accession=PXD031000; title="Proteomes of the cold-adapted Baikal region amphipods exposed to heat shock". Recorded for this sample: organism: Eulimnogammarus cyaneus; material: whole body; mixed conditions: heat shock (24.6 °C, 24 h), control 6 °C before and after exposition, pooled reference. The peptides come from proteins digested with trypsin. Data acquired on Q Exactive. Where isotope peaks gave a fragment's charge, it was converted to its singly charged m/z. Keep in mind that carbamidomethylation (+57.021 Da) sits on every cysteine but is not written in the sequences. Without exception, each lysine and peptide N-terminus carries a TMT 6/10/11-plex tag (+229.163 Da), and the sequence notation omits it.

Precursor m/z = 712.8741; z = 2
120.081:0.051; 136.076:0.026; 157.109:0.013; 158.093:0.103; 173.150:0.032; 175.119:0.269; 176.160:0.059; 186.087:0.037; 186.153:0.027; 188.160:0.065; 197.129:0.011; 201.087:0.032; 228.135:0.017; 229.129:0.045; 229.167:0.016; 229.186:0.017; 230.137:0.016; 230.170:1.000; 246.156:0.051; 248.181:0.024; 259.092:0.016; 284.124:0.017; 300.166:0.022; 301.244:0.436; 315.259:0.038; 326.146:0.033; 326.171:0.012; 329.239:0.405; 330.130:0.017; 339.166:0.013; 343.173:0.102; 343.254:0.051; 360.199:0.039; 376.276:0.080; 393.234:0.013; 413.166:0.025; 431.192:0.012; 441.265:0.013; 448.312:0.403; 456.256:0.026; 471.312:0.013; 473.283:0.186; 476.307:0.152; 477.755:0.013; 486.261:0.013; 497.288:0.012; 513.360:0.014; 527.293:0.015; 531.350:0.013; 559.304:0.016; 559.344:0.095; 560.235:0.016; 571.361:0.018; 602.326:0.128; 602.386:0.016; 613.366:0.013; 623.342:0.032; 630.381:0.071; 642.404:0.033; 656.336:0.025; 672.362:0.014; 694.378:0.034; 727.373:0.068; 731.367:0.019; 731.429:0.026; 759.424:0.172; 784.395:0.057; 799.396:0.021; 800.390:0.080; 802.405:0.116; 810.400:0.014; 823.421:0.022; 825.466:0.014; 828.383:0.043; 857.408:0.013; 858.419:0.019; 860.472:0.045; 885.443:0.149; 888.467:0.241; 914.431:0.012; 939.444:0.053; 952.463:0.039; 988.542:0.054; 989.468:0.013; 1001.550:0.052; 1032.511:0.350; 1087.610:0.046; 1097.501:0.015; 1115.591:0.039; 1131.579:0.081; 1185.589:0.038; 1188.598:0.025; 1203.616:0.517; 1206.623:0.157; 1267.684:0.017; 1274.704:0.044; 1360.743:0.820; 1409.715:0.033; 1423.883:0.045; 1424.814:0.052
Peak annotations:
120.08 → Imm-F
157.11 → y1-H2O
158.09 → y1-NH3
175.12 → y1
229.13 → y2-NH3
230.17 → whole tag
246.16 → y2
301.24 → a1
329.24 → b1
330.13 → internal AEE
343.17 → y3-NH3
360.20 → y3
448.31 → a2
456.26 → y4-NH3
473.28 → y4
476.31 → b2
559.34 → b3-CH4SO
602.33 → y5
623.34 → b3
630.38 → b4-CH4SO
694.38 → b4
731.37 → y6
759.42 → b5-CH4SO
784.40 → y7-H2O
802.41 → y7
823.42 → b5
885.44 → y8-CH4SO
888.47 → b6-CH4SO
952.46 → b6
1001.55 → b7-CH4SO
1032.51 → y9-CH4SO
1115.59 → b8-CH4SO
Putative peptide: VFM(ox)AEEINAR (99%)
Chemical formula: C59[13C]4H102N15[15N]O19S
Precursor mass error: +0.3 ppm
Intensity explained: 60%
Bonds covered: 9 of 9
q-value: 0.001
Precursor neutral mass: 1423.734 Da
Order taken from the database: none